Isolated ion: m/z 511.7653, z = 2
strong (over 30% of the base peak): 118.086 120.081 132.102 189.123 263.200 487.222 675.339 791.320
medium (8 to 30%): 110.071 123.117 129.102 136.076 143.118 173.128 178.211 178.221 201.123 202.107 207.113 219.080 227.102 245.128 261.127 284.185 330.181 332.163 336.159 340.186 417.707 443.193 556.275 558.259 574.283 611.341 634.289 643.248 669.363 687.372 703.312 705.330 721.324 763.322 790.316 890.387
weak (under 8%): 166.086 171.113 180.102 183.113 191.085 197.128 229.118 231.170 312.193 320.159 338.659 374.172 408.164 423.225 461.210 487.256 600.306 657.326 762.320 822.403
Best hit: LSFPEIM[+15.9949]AV
P(correct): 0.99
Calculated monoisotopic mass: 1021.5154 Da
Precursor mass error: +0.6 ppm
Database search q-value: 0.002
Species: Homo sapiens
Marked peaks: 118.086 -> y1; 189.123 -> y2; 336.159 -> y3; 675.339 -> y6; 822.403 -> y7; 201.123 -> b2; 574.283 -> b5; 687.372 -> b6; 171.113 -> y2-H2O; 611.341 -> y6-CH4SO; 657.326 -> y6-H2O; 183.113 -> b2-H2O; 330.181 -> b3-H2O; 556.275 -> b5-H2O; 669.363 -> b6-H2O; 173.128 -> a2; 332.163 -> SFP internal; 340.186 -> PEI internal; 374.172 -> FPE internal; 487.222 -> PEIM[+15.9949] internal; 487.256 -> FPEI internal; 558.259 -> PEIM[+15.9949]A internal; 120.081 -> F immonium

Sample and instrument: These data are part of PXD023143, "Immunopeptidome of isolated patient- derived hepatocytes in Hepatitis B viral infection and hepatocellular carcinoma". Species of origin: Homo sapiens. Sample details: extract: HLA-I bound peptides (immunoprecipitation). Was there a digestion step? No, the peptides were measured without protease treatment. Precursors were fragmented using HCD; instrument: Orbitrap Fusion Lumos.